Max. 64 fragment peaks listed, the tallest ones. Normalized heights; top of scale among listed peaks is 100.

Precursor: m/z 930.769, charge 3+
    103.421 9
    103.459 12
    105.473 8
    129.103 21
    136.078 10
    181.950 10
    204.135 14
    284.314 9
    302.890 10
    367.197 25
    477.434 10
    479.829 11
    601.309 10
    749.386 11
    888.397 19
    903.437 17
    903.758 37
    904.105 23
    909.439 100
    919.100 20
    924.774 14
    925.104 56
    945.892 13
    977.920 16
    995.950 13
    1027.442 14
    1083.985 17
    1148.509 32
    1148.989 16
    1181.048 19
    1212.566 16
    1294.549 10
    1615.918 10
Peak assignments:
204.135  y2+ +GK
367.197  y3+ +Y
601.309  b6+
977.920  b17++
1027.442  b18++ +V
1083.985  b19++ +L
1148.509  b20++ +E
1212.566  b21++ +K
129.103  y1-H2O+
909.439  precursor-CH4SO+++
924.774  precursor-H2O+++
925.104  precursor-NH3+++
136.078  immonium Y
Candidates:
#1 SRATNAFGENYM(+15.99)ETHNDVLEKYGK - 90%
Modifications: oxidation on M12
Elemental formula: C119H180N34O42S
Calculated mass: 2789.2715 Da
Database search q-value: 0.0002
Protein: Adenylyl-sulfate reductase (DEACI_0465, A0A8S0XAH9)
Residues: 265-288
Protein's organism: Acididesulfobacillus acetoxydans
Neutral mass: 2789.285 Da

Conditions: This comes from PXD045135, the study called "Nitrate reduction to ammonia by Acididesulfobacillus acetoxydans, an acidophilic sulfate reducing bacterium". This sample is of Acididesulfobacillus acetoxydans origin. Conditions of this sample: strain: DSM 29876; material: cells; medium: anoxic basal medium with glycerol and yeast extract; time: mid-exponential phase; treatment: sulfate as electron acceptor (20 mM sulfate). Protein cleavage by trypsin. Instrument used: Orbitrap Exploris 480. Fragmentation used: HCD.